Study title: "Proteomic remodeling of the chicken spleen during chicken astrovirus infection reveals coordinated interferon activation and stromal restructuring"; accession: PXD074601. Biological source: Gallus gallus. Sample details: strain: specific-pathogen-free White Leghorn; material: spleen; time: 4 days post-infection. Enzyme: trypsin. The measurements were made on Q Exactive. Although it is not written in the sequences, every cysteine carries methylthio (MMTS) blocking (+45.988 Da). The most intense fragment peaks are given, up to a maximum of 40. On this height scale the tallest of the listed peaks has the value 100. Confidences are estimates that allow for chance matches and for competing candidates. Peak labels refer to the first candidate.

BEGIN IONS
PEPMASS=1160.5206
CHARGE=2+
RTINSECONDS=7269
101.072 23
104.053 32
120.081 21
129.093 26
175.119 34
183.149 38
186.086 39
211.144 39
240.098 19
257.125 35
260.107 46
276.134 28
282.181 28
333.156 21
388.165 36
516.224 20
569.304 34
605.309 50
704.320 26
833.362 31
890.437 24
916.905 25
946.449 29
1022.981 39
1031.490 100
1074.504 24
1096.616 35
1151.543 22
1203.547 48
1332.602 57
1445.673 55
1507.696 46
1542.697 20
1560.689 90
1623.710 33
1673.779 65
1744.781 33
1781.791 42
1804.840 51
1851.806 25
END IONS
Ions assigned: y1 +R 175.119, y6 704.320, y7 +E 833.362, y8 +L 946.449, y9 +Q 1074.504, y10 +E 1203.547, y11 +E 1332.602, y12 +L 1445.673, y13 +D 1560.689, y14 +L 1673.779, y15 +M 1804.840, b2 +MQ 260.107, b3 +Q 388.165, b4 +Q 516.224, y13-H2O 1542.697, int QQ 257.125, imm(Q) 101.072, imm(M) 104.053
Candidates, best first:
  MQQQMLDLEEQLEEEEAAR, very high
Modifications: none | Mass error: -4.0 ppm | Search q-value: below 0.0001 | From protein: Myosin-11 (MYH11, P10587) | Protein positions: 954-972 | Protein's organism: Gallus gallus | Measured neutral mass: 2319.027 Da | Residues the ladder does not order: M1-Q2, E14-A18